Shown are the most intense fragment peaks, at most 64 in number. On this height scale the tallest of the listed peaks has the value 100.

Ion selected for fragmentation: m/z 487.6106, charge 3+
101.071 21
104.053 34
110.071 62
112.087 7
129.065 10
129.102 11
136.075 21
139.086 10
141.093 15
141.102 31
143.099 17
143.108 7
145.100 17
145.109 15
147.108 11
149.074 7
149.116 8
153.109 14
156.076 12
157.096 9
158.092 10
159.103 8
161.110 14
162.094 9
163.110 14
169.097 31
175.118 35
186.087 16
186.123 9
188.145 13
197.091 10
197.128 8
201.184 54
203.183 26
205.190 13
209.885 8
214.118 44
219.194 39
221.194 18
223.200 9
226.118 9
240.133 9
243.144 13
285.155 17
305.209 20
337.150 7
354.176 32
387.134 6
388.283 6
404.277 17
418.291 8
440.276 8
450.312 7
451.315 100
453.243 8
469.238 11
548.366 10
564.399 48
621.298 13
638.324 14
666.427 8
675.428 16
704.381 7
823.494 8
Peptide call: VNAPAGQMQLK(+304.21) (99%)
PTMs: an iTRAQ 8-plex tag on K11
Formula: C56[13C]7H109N18[15N]O18S
Mass error: -1.7 ppm
Bond coverage: 6 of 10
Residues the ladder does not order: V1-N2, P4-A5, G6-Q7, M8-Q9
Matched peaks:
- Q immonium, 101.071
- M immonium, 104.053
- a_2, 186.123
- b_2-17, 197.091
- b_2, 214.118
- internal PAG, 226.118
- internal APA, 240.133
- b_3, 285.155
- intact tag, 305.209
- internal NAPA, 354.176
- y_1, 451.315
- b_5, 453.243
- y_2, 564.399
- b_7-17, 621.298
- b_7, 638.324
- y_3-17, 675.428
- y_4, 823.494

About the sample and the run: The sample analysed here came from Triticum aestivum. Near-isogenic wheat lines differing at the drought tolerance QTL qDSI.4B.1 on chromosome 4BS (tolerant versus susceptible isolines) were grown under well-watered or drought stress conditions, and flag leaves were sampled 7 days after anthesis. Leaf proteomes were compared by iTRAQ 8-plex labelling to find proteins behind the tolerance, with three biological replicates. Sample details: strain: near-isogenic line pair qDSI.4B.1-8; material: flag leaf; time: 7 days after anthesis; fraction: 8. Peptides were produced with trypsin as the protease. The measurements were made on Q Exactive HF.